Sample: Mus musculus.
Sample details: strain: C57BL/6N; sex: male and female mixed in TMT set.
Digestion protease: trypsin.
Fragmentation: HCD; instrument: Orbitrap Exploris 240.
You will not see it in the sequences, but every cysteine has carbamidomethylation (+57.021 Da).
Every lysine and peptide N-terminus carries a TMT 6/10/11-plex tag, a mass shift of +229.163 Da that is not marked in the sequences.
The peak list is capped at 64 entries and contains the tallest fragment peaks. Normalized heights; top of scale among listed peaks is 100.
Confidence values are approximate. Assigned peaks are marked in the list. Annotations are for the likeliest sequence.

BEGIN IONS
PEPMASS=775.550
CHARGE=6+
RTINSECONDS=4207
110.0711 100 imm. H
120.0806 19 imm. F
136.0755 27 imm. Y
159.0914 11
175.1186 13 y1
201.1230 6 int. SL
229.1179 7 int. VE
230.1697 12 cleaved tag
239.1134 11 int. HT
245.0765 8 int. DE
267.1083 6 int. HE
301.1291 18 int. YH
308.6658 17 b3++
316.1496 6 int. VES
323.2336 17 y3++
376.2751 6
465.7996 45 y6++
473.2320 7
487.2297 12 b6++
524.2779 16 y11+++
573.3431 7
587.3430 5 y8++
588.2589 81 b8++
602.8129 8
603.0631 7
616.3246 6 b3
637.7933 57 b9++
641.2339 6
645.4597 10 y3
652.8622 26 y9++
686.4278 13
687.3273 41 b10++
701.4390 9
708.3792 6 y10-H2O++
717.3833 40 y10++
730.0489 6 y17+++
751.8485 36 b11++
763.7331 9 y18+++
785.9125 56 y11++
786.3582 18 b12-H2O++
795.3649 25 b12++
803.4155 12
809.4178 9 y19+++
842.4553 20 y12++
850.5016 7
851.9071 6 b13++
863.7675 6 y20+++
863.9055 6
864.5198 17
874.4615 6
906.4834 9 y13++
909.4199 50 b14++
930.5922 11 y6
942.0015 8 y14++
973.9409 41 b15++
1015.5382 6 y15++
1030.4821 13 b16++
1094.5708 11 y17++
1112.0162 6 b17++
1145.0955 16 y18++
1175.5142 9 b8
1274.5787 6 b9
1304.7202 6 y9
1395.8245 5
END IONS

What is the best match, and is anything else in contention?
RDDNNESDVVESLDEIYHTGTFAQIHEMQDLGDKLR
How sure: 99%
Also possible: nothing close

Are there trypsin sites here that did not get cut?
2 found, after R1 and K34.